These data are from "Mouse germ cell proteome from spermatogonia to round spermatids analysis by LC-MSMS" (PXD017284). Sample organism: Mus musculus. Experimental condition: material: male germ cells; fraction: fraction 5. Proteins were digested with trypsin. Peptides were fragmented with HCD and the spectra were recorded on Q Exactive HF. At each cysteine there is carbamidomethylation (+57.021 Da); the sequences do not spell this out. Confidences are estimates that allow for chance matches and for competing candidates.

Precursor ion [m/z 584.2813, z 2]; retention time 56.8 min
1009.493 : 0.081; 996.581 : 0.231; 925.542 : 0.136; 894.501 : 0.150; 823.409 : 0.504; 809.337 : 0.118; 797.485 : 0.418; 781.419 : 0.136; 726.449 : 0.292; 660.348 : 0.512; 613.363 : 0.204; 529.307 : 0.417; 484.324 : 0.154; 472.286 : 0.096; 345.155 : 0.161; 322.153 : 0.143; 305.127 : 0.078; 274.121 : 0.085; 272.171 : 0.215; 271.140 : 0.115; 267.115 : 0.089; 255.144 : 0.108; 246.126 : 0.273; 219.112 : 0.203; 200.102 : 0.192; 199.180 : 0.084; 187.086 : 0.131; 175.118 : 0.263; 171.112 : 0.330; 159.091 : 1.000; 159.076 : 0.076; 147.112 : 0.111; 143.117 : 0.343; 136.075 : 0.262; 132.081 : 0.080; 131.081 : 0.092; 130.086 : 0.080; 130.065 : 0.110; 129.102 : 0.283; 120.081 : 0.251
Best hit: SAWYMGPVTR
Conf.: confident
PTMs: none
Molecular formula: C53H78N14O14S
Theoretical neutral mass: 1166.5543 Da
Precursor error: -5.3 ppm
Bonds covered: 6 of 9
Taxon: Mus musculus
Ions assigned:
1009.493 : 0.081 = y8; 996.581 : 0.231 = ?; 925.542 : 0.136 = ?; 894.501 : 0.150 = ?; 823.409 : 0.504 = y7; 809.337 : 0.118 = ?; 797.485 : 0.418 = ?; 781.419 : 0.136 = ?; 726.449 : 0.292 = ?; 660.348 : 0.512 = y6; 613.363 : 0.204 = ?; 529.307 : 0.417 = y5; 484.324 : 0.154 = ?; 472.286 : 0.096 = y4; 345.155 : 0.161 = b3; 322.153 : 0.143 = ?; 305.127 : 0.078 = ?; 274.121 : 0.085 = ?; 272.171 : 0.215 = ?; 271.140 : 0.115 = ?; 267.115 : 0.089 = ?; 255.144 : 0.108 = ?; 246.126 : 0.273 = ?; 219.112 : 0.203 = ?; 200.102 : 0.192 = ?; 199.180 : 0.084 = ?; 187.086 : 0.131 = ?; 175.118 : 0.263 = y1; 171.112 : 0.330 = ?; 159.091 : 1.000 = imm(W); 159.076 : 0.076 = b2; 147.112 : 0.111 = ?; 143.117 : 0.343 = ?; 136.075 : 0.262 = imm(Y); 132.081 : 0.080 = ?; 131.081 : 0.092 = a2; 130.086 : 0.080 = ?; 130.065 : 0.110 = ?; 129.102 : 0.283 = ?; 120.081 : 0.251 = ?
Another precursor seems to contribute: AVAQALEVIPR [z=2] - b2 171.112, y2 272.171, y4 484.324, y5 613.363, y6 726.449, y7 797.485, y8 925.542, y9 996.581